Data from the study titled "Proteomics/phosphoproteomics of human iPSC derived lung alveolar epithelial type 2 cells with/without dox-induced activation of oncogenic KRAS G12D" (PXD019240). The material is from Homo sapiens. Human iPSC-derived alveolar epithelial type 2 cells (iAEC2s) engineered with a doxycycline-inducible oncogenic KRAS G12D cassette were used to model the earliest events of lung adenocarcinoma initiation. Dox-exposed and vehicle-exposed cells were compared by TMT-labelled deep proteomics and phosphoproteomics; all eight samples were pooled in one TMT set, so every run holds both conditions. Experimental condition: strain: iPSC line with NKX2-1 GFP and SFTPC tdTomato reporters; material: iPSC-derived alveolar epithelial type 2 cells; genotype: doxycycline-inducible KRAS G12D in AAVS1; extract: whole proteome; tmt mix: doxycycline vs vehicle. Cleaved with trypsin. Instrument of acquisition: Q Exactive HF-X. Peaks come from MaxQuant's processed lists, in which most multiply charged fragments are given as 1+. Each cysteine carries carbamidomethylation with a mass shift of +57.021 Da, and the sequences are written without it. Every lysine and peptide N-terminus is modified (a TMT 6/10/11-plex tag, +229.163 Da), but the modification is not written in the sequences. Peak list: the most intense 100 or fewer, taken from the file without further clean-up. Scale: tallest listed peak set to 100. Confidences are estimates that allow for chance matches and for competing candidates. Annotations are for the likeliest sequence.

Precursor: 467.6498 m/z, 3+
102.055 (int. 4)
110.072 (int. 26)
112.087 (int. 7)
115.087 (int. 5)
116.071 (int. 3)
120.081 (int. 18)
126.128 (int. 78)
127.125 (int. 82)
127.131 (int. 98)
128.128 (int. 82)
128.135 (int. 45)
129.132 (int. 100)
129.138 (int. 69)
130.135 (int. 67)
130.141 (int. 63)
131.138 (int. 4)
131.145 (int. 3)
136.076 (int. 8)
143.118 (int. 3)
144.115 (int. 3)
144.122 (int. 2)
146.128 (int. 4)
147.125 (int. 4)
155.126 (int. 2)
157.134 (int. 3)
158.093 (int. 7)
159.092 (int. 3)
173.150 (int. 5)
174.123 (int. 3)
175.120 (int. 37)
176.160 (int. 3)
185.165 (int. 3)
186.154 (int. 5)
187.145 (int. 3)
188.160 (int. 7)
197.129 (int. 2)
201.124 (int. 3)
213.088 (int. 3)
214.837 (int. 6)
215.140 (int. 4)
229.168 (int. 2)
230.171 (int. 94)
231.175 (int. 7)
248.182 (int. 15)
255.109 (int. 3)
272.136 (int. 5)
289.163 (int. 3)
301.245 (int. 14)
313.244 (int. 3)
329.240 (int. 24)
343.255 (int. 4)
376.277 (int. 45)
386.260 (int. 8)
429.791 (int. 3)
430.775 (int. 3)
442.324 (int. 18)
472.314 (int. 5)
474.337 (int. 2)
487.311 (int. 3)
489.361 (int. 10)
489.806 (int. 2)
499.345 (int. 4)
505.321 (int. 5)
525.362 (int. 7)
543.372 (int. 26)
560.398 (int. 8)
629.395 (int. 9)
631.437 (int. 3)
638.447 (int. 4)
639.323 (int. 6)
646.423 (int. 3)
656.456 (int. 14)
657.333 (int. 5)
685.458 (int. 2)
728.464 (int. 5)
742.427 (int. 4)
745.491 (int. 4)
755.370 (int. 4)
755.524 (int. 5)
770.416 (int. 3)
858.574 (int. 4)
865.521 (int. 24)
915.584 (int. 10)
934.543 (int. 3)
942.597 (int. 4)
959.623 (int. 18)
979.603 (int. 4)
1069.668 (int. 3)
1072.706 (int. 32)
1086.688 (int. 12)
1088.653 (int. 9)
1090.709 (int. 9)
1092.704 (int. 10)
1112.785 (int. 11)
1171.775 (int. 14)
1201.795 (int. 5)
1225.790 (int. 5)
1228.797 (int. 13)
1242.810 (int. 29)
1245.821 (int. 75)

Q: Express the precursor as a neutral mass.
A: By the relation M = (m/z − 1.00728) × 3, M is 1399.928 Da.

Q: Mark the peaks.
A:
112.087 immonium R-NH3
126.128 reporter
127.125 reporter
127.131 reporter
128.128 reporter
128.135 reporter
129.132 reporter
129.138 reporter
130.135 reporter
130.141 reporter
131.138 reporter
131.145 reporter
158.093 y(1)-NH3
175.120 y(1)
230.171 intact tag
231.175 intact tag M+1
272.136 y(2)-NH3
289.163 y(2)
301.245 a(1)
329.240 b(1)
429.791 y(5)^2+
442.324 b(2)
525.362 b(3)-H2O
543.372 b(3)
629.395 y(3)-NH3
638.447 b(4)-H2O
646.423 y(3)
656.456 b(4)
728.464 y(4)-NH3
745.491 y(4)
755.524 b(5)
858.574 y(5)
942.597 y(6)-NH3
959.623 y(6)
1072.706 y(7)
1112.785 b(6)

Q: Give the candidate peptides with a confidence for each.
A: VITLVKNR
Confidence: confident, 99%